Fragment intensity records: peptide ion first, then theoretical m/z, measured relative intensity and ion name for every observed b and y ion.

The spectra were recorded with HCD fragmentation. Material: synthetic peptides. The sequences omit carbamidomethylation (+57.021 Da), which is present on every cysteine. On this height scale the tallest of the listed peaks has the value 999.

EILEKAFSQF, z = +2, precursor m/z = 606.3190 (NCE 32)
166.086 / 979 = y1; 243.134 / 999 = b2; 294.145 / 170 = y2; 356.218 / 80 = b3; 381.177 / 130 = y3;
416.234 / 110 = b7++; 485.261 / 90 = b4; 528.245 / 90 = y4; 599.282 / 60 = y5; 613.356 / 50 = b5;
684.393 / 160 = b6; 727.377 / 490 = y6; 831.461 / 120 = b7; 856.420 / 470 = y7; 918.493 / 70 = b8;
969.504 / 989 = y8; 1046.552 / 40 = b9

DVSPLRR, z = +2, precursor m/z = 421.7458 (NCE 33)
175.119 / 559 = y1; 215.103 / 300 = b2; 271.182 / 350 = y4++; 302.135 / 40 = b3; 314.698 / 440 = y5++;
331.220 / 20 = y2; 364.232 / 999 = y6++; 444.304 / 30 = y3; 541.357 / 220 = y4; 628.389 / 190 = y5;
668.373 / 60 = b6

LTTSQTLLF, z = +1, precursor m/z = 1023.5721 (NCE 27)
215.139 / 219 = b2; 279.170 / 94 = y2; 316.187 / 62 = b3; 403.219 / 94 = b4; 493.302 / 47 = y4;
531.277 / 500 = b5; 621.361 / 109 = y5; 632.325 / 859 = b6; 745.409 / 999 = b7; 809.440 / 31 = y7;
858.493 / 546 = b8

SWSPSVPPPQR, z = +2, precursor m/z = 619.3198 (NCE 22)
274.119 / 160 = b2; 297.672 / 20 = y5++; 361.151 / 140 = b3; 400.230 / 10 = y3; 439.248 / 450 = y8++;
482.764 / 250 = y9++; 497.283 / 30 = y4; 545.235 / 10 = b5; 594.336 / 999 = y5; 644.304 / 190 = b6;
693.404 / 30 = y6; 780.436 / 30 = y7; 877.489 / 280 = y8; 964.521 / 170 = y9

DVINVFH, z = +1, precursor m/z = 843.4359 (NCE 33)
156.077 / 879 = y1; 215.103 / 500 = b2; 303.145 / 999 = y2; 328.187 / 470 = b3; 402.214 / 170 = y3;
442.230 / 899 = b4; 516.257 / 250 = y4; 541.298 / 500 = b5; 629.341 / 110 = y5; 688.366 / 40 = b6;
728.409 / 30 = y6

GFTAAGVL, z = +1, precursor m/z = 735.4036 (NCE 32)
132.102 / 106 = y1; 205.097 / 379 = b2; 231.170 / 288 = y2; 306.145 / 999 = b3; 359.229 / 197 = y4;
377.182 / 379 = b4; 505.241 / 333 = b6; 604.309 / 212 = b7

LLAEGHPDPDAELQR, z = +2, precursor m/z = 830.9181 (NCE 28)
175.119 / 50 = y1; 227.175 / 60 = b2; 298.213 / 30 = b3; 416.262 / 70 = y3; 427.255 / 20 = b4;
484.277 / 20 = b5; 520.754 / 20 = y9++; 589.283 / 140 = y10++; 616.341 / 210 = y5; 617.794 / 100 = y11++;
621.336 / 470 = b6; 682.315 / 70 = y12++; 717.834 / 170 = y13++; 774.376 / 60 = y14++; 828.421 / 649 = y7;
833.415 / 170 = b8; 943.448 / 60 = y8; 1040.501 / 999 = y9; 1045.495 / 70 = b10; 1177.560 / 50 = y10;
1234.581 / 70 = y11; 1245.575 / 50 = b12; 1358.659 / 20 = b13; 1363.624 / 20 = y12; 1434.661 / 30 = y13;
1486.717 / 20 = b14

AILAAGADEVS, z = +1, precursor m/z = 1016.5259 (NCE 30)
185.128 / 500 = b2; 298.213 / 999 = b3; 369.250 / 879 = b4; 440.287 / 370 = b5; 497.308 / 360 = b6;
568.345 / 240 = b7; 683.372 / 210 = b8; 812.415 / 360 = b9